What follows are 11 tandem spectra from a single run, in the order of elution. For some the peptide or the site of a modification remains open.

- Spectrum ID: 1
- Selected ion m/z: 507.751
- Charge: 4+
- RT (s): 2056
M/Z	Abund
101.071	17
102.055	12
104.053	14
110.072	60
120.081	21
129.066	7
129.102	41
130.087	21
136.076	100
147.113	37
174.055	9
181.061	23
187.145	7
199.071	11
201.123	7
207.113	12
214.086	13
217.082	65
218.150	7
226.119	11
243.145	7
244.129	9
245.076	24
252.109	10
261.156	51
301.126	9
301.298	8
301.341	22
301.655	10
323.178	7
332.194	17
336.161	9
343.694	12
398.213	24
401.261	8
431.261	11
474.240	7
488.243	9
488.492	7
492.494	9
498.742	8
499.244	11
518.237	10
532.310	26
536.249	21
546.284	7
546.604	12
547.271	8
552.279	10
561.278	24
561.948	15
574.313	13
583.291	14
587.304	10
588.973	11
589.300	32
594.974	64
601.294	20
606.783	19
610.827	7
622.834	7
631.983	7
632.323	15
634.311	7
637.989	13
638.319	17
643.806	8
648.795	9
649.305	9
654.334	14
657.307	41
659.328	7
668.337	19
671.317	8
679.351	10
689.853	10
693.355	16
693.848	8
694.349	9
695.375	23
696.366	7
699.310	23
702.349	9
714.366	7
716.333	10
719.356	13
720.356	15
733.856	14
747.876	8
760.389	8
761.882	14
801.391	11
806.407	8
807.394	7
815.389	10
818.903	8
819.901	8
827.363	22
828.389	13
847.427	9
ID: DEVRTLTYRNSMYHNK via the M+1 peak (prob. 99%)
Modifications: none
Backbone bonds with an ion: 11 of 15
Ions assigned: 102.055: immonium E | 104.053: immonium M | 110.072: immonium H | 129.102: y1-H2O | 130.087: y1-NH3 | 136.076: immonium Y | 147.113: y1 | 217.082: a2 | 243.145: y2-H2O | 244.129: y2-NH3 | 245.076: b2 | 252.109: internal HN | 261.156: y2 | 398.213: y3 | 561.278: y4 | 561.948: y13^3+ | 594.974: y14^3+ | 601.294: b5 | 606.783: y9^2+ | 637.989: y15^3+ | 638.319: y15^3+ 13C | 648.795: y10-NH3^2+ | 657.307: y10^2+ | 659.328: b11-H2O^2+ | 668.337: b11^2+ | 696.366: b6-H2O | 733.856: b12^2+ | 815.389: b13^2+

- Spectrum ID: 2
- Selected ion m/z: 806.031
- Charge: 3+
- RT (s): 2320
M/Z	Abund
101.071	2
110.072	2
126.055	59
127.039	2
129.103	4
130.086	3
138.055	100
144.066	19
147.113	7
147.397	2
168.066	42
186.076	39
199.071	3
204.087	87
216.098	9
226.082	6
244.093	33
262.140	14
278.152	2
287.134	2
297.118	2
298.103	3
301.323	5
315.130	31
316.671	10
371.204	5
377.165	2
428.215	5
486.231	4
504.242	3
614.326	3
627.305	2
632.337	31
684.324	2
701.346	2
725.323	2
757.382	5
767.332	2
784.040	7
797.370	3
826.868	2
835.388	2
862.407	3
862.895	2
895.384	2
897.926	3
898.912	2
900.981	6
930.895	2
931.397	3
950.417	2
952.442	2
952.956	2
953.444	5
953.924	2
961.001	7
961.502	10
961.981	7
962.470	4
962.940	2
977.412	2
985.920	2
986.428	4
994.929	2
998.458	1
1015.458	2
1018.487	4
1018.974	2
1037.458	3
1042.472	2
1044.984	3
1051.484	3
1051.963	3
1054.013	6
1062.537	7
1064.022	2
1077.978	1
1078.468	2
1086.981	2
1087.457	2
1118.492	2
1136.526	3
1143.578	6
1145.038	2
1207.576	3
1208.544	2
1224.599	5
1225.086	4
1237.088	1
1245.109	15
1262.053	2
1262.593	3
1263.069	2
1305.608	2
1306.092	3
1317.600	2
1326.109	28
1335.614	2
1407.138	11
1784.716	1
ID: NEAIQAAHDSVAQEGQC(+31.99)RVDDK (prob. 90%)
Modifications: dioxidation on C17
Backbone bonds with an ion: 16 of 21
Ions assigned: 101.071: immonium Q | 110.072: immonium H | 129.103: y1-H2O | 130.086: y1-NH3 | 147.113: y1 | 216.098: a2 | 226.082: b2-H2O | 244.093: b2 | 262.140: y2 | 287.134: a3 | 297.118: b3-H2O | 298.103: b3-NH3 | 315.130: b3 | 316.671: y5^2+ | 371.204: internal RVD | 377.165: y3 | 428.215: b4 | 486.231: internal RVDD | 614.326: y5-H2O | 627.305: b6 | 632.337: y5 | 725.323: y13-NH3^2+ | 767.332: y6 | 895.384: y7 | 930.895: y17^2+ | 931.397: y17^2+ 13C | 950.417: b9 | 985.920: y18-H2O^2+ | 986.428: y18-NH3^2+ | 994.929: y18^2+ | 1037.458: b10 | 1042.472: y19-H2O^2+ | 1051.484: y19^2+ | 1077.978: b20^2+ | 1078.468: y20-NH3^2+ | 1086.981: y20^2+ | 1136.526: b11 | 1207.576: b12 | 1208.544: parent^2+ | 1317.600: b13-H2O | 1335.614: b13 | 1784.716: b17

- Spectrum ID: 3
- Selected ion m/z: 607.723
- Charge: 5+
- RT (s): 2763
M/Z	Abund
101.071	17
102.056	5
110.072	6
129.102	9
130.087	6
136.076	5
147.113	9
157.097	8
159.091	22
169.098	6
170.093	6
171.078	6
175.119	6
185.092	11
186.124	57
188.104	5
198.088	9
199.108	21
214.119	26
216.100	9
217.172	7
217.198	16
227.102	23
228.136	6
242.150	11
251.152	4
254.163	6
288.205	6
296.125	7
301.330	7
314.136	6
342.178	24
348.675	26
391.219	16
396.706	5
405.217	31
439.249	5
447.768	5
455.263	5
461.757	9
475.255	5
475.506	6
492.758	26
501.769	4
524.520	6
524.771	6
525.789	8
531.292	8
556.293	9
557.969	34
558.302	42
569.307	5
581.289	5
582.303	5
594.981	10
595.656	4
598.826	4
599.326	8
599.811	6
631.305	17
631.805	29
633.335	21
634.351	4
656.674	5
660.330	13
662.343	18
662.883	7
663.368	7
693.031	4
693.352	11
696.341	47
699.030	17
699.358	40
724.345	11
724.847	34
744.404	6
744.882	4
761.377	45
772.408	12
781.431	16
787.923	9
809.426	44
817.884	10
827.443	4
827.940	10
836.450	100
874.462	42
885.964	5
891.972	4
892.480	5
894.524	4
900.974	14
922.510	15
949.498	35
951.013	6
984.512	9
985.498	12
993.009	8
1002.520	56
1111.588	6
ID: PRPSSGNLLQSPEPSYGPARPRQQSLSK (prob. 90%)
Modifications: none
Backbone bonds with an ion: 13 of 27
Ions assigned: 101.071: immonium Q | 102.056: immonium E | 129.102: y1-H2O | 130.087: y1-NH3 | 136.076: immonium Y | 147.113: y1 | 254.163: b2 | 296.125: internal SPE-H2O | 314.136: internal SPE | 348.675: b7^2+ | 396.706: b8-NH3^2+ | 405.217: b8^2+ | 461.757: b9^2+ | 525.789: b10^2+ | 557.969: y15^3+ | 558.302: y15^3+ 13C | 569.307: b11^2+ | 582.303: b6 | 633.335: y17^3+ | 662.343: y18^3+ | 662.883: y12^2+ | 696.341: b7 | 744.404: y13^2+ | 781.431: a8 | 787.923: y14^2+ | 809.426: b8 | 827.443: y15-H2O^2+ | 827.940: y15-NH3^2+ | 836.450: y15^2+ | 891.972: y16-H2O^2+ | 892.480: y16-H2O^2+ 13C | 900.974: y16^2+ | 922.510: b9 | 949.498: y17^2+ | 984.512: y18-NH3^2+ | 993.009: y18^2+

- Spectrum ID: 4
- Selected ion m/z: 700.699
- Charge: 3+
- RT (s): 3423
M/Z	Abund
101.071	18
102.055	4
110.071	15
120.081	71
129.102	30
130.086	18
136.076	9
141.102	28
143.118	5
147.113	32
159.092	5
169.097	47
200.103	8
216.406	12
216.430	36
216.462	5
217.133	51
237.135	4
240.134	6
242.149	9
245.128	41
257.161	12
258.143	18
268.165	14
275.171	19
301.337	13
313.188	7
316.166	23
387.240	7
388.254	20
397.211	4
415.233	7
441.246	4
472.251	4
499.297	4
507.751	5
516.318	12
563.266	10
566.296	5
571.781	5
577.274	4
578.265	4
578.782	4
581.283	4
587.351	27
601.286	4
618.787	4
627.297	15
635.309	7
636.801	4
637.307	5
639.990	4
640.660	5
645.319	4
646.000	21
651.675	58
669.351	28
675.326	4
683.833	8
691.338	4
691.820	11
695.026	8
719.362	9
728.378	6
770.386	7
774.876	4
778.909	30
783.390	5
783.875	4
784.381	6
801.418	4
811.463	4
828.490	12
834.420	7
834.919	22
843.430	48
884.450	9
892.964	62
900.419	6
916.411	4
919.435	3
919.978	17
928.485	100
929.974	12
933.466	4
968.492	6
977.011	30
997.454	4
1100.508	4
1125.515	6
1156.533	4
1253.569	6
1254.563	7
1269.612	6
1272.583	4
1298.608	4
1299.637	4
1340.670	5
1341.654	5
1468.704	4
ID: FPAVETRNNN(+0.98)QQLAQLQK (prob. 40%); alternatively FPAVETRNN(+0.98)NQQLAQLQK (prob. 35%); alternatively FPAVETRN(+0.98)NNQQLAQLQK (prob. 20%)
The doubt is over which residue is modified.
Ions assigned for the leading candidate: 101.071: immonium Q | 102.055: immonium E | 120.081: immonium F | 129.102: y1-H2O | 130.086: y1-NH3 | 141.102: internal PA-CO | 147.113: y1 | 169.097: internal PA | 200.103: internal AQ | 217.133: a2 | 242.149: internal QL | 245.128: b2 | 257.161: y2-H2O | 258.143: y2-NH3 | 268.165: internal PAV | 275.171: y2 | 313.188: internal QLA | 316.166: b3 | 387.240: a4 | 388.254: y3 | 415.233: b4 | 441.246: internal QQLA | 516.318: y4 | 587.351: y5 | 636.801: b11^2+ | 637.307: b11^2+ 13C | 645.319: b6 | 651.675: y17^3+ | 691.820: b12-H2O^2+ | 695.026: parent-NH3^3+ | 728.378: y12^2+ | 770.386: y13-NH3^2+ | 778.909: y13^2+ | 783.875: b14-H2O^2+ | 784.381: b14-NH3^2+ | 801.418: b7 | 811.463: y7-NH3 | 828.490: y7 | 834.420: y14-H2O^2+ | 834.919: y14-NH3^2+ | 843.430: y14^2+ | 884.450: y15-NH3^2+ | 892.964: y15^2+ | 919.978: y16-NH3^2+ | 928.485: y16^2+ | 968.492: b17-H2O^2+ | 977.011: y17^2+ | 1272.583: b11

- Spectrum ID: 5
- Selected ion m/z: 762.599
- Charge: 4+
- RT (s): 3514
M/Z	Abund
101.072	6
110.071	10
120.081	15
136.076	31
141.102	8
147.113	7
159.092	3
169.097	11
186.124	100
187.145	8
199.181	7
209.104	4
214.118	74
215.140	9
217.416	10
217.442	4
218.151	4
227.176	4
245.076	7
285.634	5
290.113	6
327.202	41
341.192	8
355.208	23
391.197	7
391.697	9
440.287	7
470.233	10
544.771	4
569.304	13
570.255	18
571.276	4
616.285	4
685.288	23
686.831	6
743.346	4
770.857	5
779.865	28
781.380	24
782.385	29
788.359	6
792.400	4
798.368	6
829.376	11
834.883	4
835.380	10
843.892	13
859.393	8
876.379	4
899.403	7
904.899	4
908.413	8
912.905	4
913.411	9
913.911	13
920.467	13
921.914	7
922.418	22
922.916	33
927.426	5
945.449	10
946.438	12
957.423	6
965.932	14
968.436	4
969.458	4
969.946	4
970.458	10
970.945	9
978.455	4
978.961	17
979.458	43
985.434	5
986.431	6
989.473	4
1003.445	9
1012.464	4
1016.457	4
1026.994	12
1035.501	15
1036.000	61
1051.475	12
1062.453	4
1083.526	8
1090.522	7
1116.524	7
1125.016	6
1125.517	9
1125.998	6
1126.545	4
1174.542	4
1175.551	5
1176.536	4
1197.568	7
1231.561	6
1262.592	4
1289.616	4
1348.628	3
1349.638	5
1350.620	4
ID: GSYLTHEASGLDEQGEAREAFLN(+0.98)GGDGHK via the M+1 peak (prob. 90%)
Modifications: deamidation on N23
Backbone bonds with an ion: 15 of 28
Ions assigned: 101.072: immonium Q | 110.071: immonium H | 120.081: immonium F | 136.076: immonium Y | 147.113: y1 | 285.634: y6^2+ | 290.113: b3-H2O | 341.192: y3 | 570.255: y6 | 616.285: b12^2+ | 685.288: y7 | 686.831: y13^2+ | 770.857: y15-H2O^2+ | 779.865: y15^2+ | 788.359: b7 | 798.368: y8 | 834.883: y16-H2O^2+ | 835.380: y16-NH3^2+ | 843.892: y16^2+ | 859.393: b8 | 899.403: y17-H2O^2+ | 908.413: y17^2+ | 927.426: y9-H2O | 945.449: y9 | 946.438: b9 | 957.423: y18-NH3^2+ | 965.932: y18^2+ | 985.434: b10-H2O | 986.431: b10-H2O 13C | 1003.445: b10 | 1051.475: b20^2+ | 1116.524: b11 | 1125.016: b21^2+ | 1125.517: b21^2+ 13C | 1231.561: b12

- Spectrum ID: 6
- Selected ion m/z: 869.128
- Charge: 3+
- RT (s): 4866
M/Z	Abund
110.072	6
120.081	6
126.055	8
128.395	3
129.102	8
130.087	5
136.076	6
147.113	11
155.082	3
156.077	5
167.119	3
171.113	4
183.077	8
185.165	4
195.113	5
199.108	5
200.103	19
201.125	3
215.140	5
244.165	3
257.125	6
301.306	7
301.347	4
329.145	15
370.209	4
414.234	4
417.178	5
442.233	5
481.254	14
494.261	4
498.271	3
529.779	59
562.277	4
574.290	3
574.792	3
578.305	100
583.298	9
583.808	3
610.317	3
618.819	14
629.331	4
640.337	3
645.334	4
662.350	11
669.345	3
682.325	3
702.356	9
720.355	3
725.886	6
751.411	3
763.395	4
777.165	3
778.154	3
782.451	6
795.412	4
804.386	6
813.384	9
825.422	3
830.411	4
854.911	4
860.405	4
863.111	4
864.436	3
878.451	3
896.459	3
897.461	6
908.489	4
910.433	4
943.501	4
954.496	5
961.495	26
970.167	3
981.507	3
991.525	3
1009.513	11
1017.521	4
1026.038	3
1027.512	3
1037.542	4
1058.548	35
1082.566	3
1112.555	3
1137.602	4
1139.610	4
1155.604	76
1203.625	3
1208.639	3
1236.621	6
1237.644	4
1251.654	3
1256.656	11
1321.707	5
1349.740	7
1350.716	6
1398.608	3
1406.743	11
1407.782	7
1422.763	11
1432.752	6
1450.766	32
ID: AQEILARDGPNALTPPPTTPEW(+3.99)VK (prob. 85%)
Modifications: oxidation to kynurenine on W22
Backbone bonds with an ion: 16 of 23
Ions assigned: 129.102: y1-H2O | 130.087: y1-NH3 | 147.113: y1 | 155.082: internal GP | 167.119: internal PP-CO | 171.113: internal TP-CO | 183.077: b2-NH3 | 195.113: internal PP | 199.108: internal TP | 200.103: b2 | 215.140: internal LT | 329.145: b3 | 414.234: a4 | 417.178: internal PEW(+3.99) | 442.233: b4 | 481.254: y8^2+ | 494.261: internal PPPTT | 529.779: y9^2+ | 574.290: b11-H2O^2+ | 574.792: b11-NH3^2+ | 578.305: y10^2+ | 583.298: b11^2+ | 618.819: b12^2+ | 645.334: y5-NH3 | 662.350: y5 | 725.886: b14^2+ | 763.395: y6 | 782.451: b7 | 863.111: parent-H2O^3+ | 864.436: y7 | 943.501: y8-H2O | 954.496: b9 | 961.495: y8 | 981.507: y18-H2O^2+ | 1017.521: y19-NH3^2+ | 1026.038: y19^2+ | 1058.548: y9 | 1082.566: y20^2+ | 1137.602: y10-H2O | 1155.604: y10 | 1203.625: y22^2+ | 1208.639: a12 | 1236.621: b12 | 1256.656: y11 | 1422.763: y13-H2O | 1432.752: b14-H2O | 1450.766: b14

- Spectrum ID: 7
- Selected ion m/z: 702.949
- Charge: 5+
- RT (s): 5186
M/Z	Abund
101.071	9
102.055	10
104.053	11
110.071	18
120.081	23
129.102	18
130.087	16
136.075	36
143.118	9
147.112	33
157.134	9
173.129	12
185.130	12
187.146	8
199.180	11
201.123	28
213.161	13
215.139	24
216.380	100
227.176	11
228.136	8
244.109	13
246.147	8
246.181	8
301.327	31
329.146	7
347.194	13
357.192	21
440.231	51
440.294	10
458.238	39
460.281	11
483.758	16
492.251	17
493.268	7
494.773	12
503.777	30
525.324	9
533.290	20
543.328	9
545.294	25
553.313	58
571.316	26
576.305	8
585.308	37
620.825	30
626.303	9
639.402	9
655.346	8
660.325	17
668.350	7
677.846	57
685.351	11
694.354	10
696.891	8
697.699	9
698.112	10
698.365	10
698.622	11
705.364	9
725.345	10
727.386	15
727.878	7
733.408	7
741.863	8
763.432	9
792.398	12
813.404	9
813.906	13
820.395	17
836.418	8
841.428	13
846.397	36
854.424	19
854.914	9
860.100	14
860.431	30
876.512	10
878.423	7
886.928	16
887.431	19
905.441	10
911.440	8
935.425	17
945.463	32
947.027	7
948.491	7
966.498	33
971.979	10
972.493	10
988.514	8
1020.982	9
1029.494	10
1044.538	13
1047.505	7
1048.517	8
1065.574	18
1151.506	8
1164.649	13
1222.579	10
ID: LLH(+15.99)RGADINYANVDGLTALHQACIDDNVDMVK (prob. 35%)
Ions assigned: 101.071: immonium Q | 104.053: immonium M | 110.071: immonium H | 129.102: y1-H2O | 130.087: y1-NH3 | 136.075: immonium Y | 147.112: y1 | 199.180: a2 | 227.176: b2 | 246.181: y2 | 329.146: internal NVD | 492.251: y4 | 494.773: b9-H2O^2+ | 503.777: b9^2+ | 576.305: b10-H2O^2+ | 585.308: b10^2+ | 620.825: b11^2+ | 677.846: b12^2+ | 705.364: y6 | 727.386: b13^2+ | 813.404: b15^2+ | 813.906: b15^2+ 13C | 820.395: y7 | 878.423: y16-NH3^2+ | 886.928: y16^2+ | 887.431: y16^2+ 13C | 911.440: y25^3+ | 935.425: y8 | 971.979: y18^2+ | 988.514: b9-H2O | 1020.982: y19-NH3^2+ | 1029.494: y19^2+ | 1048.517: y9 | 1151.506: y10

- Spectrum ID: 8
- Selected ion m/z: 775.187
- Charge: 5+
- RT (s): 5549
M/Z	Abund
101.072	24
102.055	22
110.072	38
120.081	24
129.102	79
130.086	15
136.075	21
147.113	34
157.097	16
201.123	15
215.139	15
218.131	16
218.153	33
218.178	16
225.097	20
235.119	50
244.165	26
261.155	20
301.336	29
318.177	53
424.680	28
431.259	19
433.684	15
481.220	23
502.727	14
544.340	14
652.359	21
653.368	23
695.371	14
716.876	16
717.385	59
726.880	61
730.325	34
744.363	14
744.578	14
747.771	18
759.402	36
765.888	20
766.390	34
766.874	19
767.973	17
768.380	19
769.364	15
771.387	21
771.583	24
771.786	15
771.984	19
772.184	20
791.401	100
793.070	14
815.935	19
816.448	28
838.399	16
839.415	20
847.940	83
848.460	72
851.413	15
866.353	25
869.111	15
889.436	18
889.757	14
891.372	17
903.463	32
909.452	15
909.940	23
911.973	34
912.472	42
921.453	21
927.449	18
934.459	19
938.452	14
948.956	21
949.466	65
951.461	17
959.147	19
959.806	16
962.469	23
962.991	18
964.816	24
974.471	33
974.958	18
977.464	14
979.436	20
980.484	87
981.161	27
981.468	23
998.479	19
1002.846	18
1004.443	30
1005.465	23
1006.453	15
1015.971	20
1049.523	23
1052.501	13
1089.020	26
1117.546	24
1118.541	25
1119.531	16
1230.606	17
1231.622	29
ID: HPN(+0.98)GTQETILLNHTFNETQIEWFRAGSALNRM(+15.99)K via the M+1 peak (prob. 85%); alternatively HPNGTQ(+0.98)ETILLNHTFNETQIEWFRAGSALNRM(+15.99)K via the M+1 peak (prob. 5%)
Modifications: deamidation on N3 and oxidation on M32
Backbone bonds with an ion: 12 of 32
Ions assigned for the leading candidate: 101.072: immonium Q | 102.055: immonium E | 110.072: immonium H | 120.081: immonium F | 129.102: y1-H2O | 130.086: y1-NH3 | 147.113: y1 | 235.119: b2 | 424.680: b8-H2O^2+ | 433.684: b8^2+ | 481.220: b9-H2O^2+ | 726.880: y12^2+ | 759.402: y13-CH4SO^2+ | 771.387: parent-H2O^5+ | 771.583: parent-NH3^5+ | 771.786: parent-NH3^5+ 13C | 771.984: parent-NH3^5+ 13C2 | 772.184: parent-NH3^5+ 13C3 | 791.401: y13^2+ | 847.940: y14^2+ | 851.413: y21^3+ | 866.353: b8 | 889.436: y22^3+ | 903.463: y15-NH3^2+ | 909.940: b16^2+ | 911.973: y15^2+ | 912.472: y15^2+ 13C | 964.816: y24^3+ | 974.471: b17^2+ | 979.436: b9 | 1015.971: b18-H2O^2+ | 1089.020: b19^2+

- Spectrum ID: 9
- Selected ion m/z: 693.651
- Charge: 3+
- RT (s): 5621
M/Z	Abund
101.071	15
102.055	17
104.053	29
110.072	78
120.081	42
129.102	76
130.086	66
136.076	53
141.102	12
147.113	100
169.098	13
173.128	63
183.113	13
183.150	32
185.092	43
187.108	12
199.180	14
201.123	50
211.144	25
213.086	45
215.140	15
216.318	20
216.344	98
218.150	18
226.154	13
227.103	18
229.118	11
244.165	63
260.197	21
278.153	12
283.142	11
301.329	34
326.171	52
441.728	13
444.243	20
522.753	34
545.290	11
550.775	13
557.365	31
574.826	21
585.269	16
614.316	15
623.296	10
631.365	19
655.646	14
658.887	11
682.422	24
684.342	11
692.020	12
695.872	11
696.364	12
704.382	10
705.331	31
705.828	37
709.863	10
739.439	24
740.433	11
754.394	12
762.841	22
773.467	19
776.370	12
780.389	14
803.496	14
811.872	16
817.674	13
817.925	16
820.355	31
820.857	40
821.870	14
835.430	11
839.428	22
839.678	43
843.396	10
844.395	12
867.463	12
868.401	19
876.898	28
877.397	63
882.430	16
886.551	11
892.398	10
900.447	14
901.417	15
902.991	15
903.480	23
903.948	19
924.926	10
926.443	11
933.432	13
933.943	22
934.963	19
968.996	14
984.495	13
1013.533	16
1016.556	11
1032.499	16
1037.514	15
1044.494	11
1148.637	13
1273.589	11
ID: none found

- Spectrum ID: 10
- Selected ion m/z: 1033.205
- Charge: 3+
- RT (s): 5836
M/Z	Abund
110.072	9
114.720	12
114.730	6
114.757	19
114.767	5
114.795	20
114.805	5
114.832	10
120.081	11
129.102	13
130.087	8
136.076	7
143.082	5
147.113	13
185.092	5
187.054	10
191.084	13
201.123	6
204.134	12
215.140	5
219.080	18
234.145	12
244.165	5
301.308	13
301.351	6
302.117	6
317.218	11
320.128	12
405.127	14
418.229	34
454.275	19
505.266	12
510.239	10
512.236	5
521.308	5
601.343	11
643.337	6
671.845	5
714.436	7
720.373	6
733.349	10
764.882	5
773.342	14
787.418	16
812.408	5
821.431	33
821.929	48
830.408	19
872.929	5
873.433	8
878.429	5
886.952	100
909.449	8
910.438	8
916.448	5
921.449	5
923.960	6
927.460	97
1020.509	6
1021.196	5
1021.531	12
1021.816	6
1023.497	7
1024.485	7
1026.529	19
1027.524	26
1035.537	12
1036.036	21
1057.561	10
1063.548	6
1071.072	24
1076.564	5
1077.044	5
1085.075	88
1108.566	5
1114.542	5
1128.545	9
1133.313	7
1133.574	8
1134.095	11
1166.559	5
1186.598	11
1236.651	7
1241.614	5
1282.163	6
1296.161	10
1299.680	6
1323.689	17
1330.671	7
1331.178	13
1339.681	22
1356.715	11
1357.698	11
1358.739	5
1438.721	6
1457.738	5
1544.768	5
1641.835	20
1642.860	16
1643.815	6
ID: RREAEALLQSMGLTTDSPIVPPPMSPSSK via the M+2 peak (prob. 90%)
Modifications: none
Backbone bonds with an ion: 13 of 28
Ions assigned: 129.102: y1-H2O | 130.087: y1-NH3 | 147.113: y1 | 185.092: internal SP | 191.084: internal SM-CO | 215.140: internal LT | 219.080: internal SM | 234.145: y2 | 418.229: y4 | 505.266: y5 | 510.239: internal PPPMS | 643.337: b11^2+ | 671.845: b12^2+ | 733.349: y7 | 812.408: y8-H2O | 830.408: y8 | 878.429: b16-NH3^2+ | 886.952: b16^2+ | 909.449: y9-H2O | 910.438: y9-NH3 | 921.449: b17-H2O^2+ | 927.460: y9 | 1026.529: y10 | 1027.524: y10 13C | 1035.537: b19^2+ | 1036.036: b19^2+ 13C | 1076.564: b20-NH3^2+ | 1085.075: b20^2+ | 1236.651: y12 | 1296.161: b24^2+ | 1323.689: y13 | 1330.671: b25-H2O^2+ | 1331.178: b25-NH3^2+ | 1339.681: b25^2+ | 1438.721: y14

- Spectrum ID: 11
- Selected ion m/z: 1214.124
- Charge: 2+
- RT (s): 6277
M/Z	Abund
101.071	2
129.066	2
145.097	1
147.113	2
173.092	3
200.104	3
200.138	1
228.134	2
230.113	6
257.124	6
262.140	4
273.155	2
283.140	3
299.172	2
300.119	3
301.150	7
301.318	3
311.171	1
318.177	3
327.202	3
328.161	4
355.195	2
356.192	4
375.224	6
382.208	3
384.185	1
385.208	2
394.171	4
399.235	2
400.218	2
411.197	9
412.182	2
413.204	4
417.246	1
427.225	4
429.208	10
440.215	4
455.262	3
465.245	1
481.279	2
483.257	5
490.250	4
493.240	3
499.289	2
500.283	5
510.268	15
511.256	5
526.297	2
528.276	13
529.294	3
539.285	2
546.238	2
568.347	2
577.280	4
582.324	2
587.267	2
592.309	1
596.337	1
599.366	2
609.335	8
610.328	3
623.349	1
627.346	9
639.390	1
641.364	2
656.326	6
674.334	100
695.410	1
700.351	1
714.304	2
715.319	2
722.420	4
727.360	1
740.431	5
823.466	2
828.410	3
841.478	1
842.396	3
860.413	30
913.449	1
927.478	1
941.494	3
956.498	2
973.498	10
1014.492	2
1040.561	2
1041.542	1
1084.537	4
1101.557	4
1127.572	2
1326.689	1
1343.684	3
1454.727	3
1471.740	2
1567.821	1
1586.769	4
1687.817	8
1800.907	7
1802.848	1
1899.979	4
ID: TAGAQVVLTDQELQLWPSDLDK (prob. 99%)
Modifications: none
Backbone bonds with an ion: 19 of 21
Ions assigned: 101.071: immonium Q | 129.066: internal AG | 145.097: a2 | 147.113: y1 | 173.092: b2 | 200.104: internal AQ | 200.138: internal QV-CO | 228.134: internal QV | 230.113: b3 | 257.124: internal GAQ | 262.140: y2 | 273.155: a4 | 283.140: b4-H2O | 299.172: internal AQV | 300.119: internal PSD | 301.150: b4 | 327.202: internal QVV | 328.161: internal AGAQ | 356.192: internal GAQV | 375.224: y3 | 411.197: b5-H2O | 412.182: b5-NH3 | 413.204: internal PSDL | 429.208: b5 | 490.250: y4 | 500.283: a6 | 510.268: b6-H2O | 511.256: b6-NH3 | 528.276: b6 | 577.280: y5 | 609.335: b7-H2O | 627.346: b7 | 656.326: y6-H2O | 674.334: y6 | 722.420: b8-H2O | 740.431: b8 | 823.466: b9-H2O | 841.478: b9 | 842.396: y7-H2O | 860.413: y7 | 956.498: b10 | 973.498: y8 | 1084.537: y9-NH3 | 1101.557: y9 | 1326.689: b13 | 1343.684: y11 | 1471.740: y12 | 1567.821: b15 | 1586.769: y13 | 1687.817: y14 | 1800.907: y15 | 1899.979: y16

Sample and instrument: The origin of the sample is Mus musculus. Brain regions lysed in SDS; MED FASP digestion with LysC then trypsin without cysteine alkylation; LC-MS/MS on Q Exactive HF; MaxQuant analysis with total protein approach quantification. Proteins were subjected to digestion with trypsin. Run on Q Exactive HF, fragmented with HCD.